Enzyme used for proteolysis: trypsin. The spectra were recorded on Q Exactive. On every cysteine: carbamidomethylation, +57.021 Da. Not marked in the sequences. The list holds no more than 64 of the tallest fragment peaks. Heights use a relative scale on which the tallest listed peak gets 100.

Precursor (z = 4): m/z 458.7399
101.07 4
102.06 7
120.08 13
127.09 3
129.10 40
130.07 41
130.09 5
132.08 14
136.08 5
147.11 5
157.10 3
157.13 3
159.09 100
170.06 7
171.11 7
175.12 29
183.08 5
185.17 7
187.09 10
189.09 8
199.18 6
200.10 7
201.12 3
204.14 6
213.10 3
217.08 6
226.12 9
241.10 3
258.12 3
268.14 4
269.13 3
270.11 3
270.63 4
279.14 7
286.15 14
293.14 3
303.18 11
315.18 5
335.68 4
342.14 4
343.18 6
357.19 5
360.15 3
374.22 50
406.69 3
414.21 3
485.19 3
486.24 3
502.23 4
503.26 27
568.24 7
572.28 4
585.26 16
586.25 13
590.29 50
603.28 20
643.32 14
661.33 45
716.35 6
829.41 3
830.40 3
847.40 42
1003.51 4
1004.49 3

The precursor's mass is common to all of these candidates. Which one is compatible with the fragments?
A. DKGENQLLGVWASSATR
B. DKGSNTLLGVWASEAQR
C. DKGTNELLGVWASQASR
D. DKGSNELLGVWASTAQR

DKGSNTLLGVWASEAQR, option B. The b and y ions that match come to 2 for A, 12 for B, 2 for C and 5 for D.

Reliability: confident
Explained peaks: 159.09 [imm. W], 590.29 [y5], 374.22 [y3], 661.33 [y6], 847.40 [y7], 129.10 [int. GV-CO], 175.12 [y1], 503.26 [y4], 603.28 [b6], 585.26 [b6-H2O], 286.15 [y2-NH3], 643.32 [y6-H2O], 303.18 [y2], 226.12 [b2-H2O], 189.09 [int. SE-CO], 102.06 [imm. E], 171.11 [int. LG], 200.10 [int. AQ], 217.08 [int. SE], 716.35 [b7], 343.18 [int. GVW], 357.19 [y3-NH3], 101.07 [imm. Q], 502.23 [b5], 1003.51 [y9], 572.28 [y5-H2O], 360.15 [int. GSNT], 293.14 [b6-H2O++], 258.12 [int. WA], 157.10 [int. GV], 485.19 [b5-NH3], 414.21 [int. GVWA], 829.41 [b16++]